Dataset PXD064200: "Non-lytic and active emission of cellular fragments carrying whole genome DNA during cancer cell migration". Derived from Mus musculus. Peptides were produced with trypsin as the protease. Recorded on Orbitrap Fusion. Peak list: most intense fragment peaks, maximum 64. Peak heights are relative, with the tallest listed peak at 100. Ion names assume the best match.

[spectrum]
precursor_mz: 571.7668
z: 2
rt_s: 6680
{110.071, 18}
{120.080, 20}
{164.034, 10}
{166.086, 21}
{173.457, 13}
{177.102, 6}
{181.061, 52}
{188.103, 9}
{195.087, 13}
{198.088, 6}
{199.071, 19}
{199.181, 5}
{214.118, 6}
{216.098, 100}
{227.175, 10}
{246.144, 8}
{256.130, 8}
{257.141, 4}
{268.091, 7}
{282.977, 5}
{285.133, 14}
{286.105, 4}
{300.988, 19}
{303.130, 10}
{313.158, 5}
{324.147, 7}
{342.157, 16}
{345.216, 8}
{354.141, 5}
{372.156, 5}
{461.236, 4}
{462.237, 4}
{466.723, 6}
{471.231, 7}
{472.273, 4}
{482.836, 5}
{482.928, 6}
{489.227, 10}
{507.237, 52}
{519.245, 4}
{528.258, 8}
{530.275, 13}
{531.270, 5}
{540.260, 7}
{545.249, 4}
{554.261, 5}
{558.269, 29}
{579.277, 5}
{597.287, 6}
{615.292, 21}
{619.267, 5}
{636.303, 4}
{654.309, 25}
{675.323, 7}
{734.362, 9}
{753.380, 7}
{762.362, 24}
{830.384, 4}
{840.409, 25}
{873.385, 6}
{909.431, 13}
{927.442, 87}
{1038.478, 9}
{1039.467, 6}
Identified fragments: y1 +F = 166.09, y2 +F = 313.16, y4 +HG = 507.24, y5 +F = 654.31, y6 +V = 753.38, y7 +S = 840.41, y8 +S = 927.44, y9²⁺ +Q = 528.26, b2 +SQ = 216.10, b3 +S = 303.13, b5 +SV = 489.23, b6 +F = 636.30, b8 +HG = 830.38, y8-H2O = 909.43, y9-NH3 = 1038.48, y9-H2O²⁺ = 519.25, b2-H2O = 198.09, b2-NH3 = 199.07, b3-NH3 = 286.11, b4-H2O = 372.16, b5-H2O = 471.23, b6-NH3 = 619.27, a2 = 188.10, a5 = 461.24, internal HG = 195.09, internal FHG = 342.16, imm. H = 110.07, imm. F = 120.08
Peptide: SQSSVFHGFF [0.99]
Mods: none
Calculated monoisotopic mass: 1141.5193 Da
Mass error: -0.2 ppm
Explained intensity: 59%
Protein match: Integrin alpha-3 (Itga3, Q62470)
Residues: 535-544
Species: Mus musculus
Neutral mass: 1141.519 Da